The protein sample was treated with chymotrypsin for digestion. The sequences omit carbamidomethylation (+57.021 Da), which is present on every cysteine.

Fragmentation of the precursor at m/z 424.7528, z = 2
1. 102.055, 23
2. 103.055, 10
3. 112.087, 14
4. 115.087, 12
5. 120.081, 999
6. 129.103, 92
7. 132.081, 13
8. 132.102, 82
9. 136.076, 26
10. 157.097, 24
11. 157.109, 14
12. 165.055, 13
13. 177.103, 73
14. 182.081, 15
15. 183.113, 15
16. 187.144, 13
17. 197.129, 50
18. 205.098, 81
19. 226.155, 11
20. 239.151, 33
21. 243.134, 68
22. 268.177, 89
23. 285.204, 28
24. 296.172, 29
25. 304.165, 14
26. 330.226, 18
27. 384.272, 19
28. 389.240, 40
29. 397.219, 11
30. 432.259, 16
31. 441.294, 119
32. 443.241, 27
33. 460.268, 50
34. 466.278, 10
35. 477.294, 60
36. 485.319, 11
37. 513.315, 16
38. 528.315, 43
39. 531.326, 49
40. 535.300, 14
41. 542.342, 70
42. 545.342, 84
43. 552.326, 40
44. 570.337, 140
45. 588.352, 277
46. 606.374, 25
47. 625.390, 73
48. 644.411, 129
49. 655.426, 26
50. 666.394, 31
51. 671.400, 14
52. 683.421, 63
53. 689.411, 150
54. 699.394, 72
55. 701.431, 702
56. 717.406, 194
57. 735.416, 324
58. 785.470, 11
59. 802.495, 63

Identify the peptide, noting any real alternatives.
FGVRKEL (very strong, 99%)

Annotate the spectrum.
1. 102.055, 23 immonium E
2. 103.055, 10 unknown
3. 112.087, 14 immonium R-NH3
4. 115.087, 12 unknown
5. 120.081, 999 immonium F
6. 129.103, 92 internal GV-CO
7. 132.081, 13 unknown
8. 132.102, 82 y1+
9. 136.076, 26 unknown
10. 157.097, 24 internal GV
11. 157.109, 14 unknown
12. 165.055, 13 unknown
13. 177.103, 73 a2+
14. 182.081, 15 unknown
15. 183.113, 15 unknown
16. 187.144, 13 unknown
17. 197.129, 50 unknown
18. 205.098, 81 b2+
19. 226.155, 11 unknown
20. 239.151, 33 unknown
21. 243.134, 68 y2-H2O+
22. 268.177, 89 unknown
23. 285.204, 28 internal RK
24. 296.172, 29 unknown
25. 304.165, 14 b3+
26. 330.226, 18 unknown
27. 384.272, 19 internal VRK
28. 389.240, 40 y3+
29. 397.219, 11 unknown
30. 432.259, 16 unknown
31. 441.294, 119 internal GVRK
32. 443.241, 27 b4-NH3+
33. 460.268, 50 b4+
34. 466.278, 10 unknown
35. 477.294, 60 unknown
36. 485.319, 11 unknown
37. 513.315, 16 internal VRKE
38. 528.315, 43 y4-NH3+
39. 531.326, 49 unknown
40. 535.300, 14 unknown
41. 542.342, 70 unknown
42. 545.342, 84 y4+
43. 552.326, 40 unknown
44. 570.337, 140 unknown
45. 588.352, 277 unknown
46. 606.374, 25 unknown
47. 625.390, 73 unknown
48. 644.411, 129 y5+
49. 655.426, 26 unknown
50. 666.394, 31 unknown
51. 671.400, 14 unknown
52. 683.421, 63 y6-H2O+
53. 689.411, 150 a6+
54. 699.394, 72 b6-H2O+
55. 701.431, 702 y6+
56. 717.406, 194 b6+
57. 735.416, 324 unknown
58. 785.470, 11 unknown
59. 802.495, 63 unknown

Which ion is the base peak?
At m/z 120.081 the ion is immonium F, which denotes the immonium ion of phenylalanine.